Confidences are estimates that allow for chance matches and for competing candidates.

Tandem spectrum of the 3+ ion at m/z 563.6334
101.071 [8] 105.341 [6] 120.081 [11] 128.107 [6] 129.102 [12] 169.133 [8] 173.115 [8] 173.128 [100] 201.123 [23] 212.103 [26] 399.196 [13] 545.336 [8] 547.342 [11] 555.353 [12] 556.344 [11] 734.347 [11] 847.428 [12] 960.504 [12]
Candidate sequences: {"TVESVNVIIATYHDK": "90%"}
Modifications: none
Elemental formula: C75H121N19O25
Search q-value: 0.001
Protein: Elongation factor 2 (AFUA_2G13530, Q4X0G7)
Observed mass: 1687.878 Da
Order not shown by the fragments: T1-V2, E3-V7, A10-Y12, H13-K15
Fragment ions:
y1-H2O 129.102
a2 173.128
b2 201.123
y3 399.196
y6 734.347
y7 847.428
y8 960.504

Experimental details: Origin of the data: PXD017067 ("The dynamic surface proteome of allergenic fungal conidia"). Proteolysis: trypsin. Measured on Q Exactive.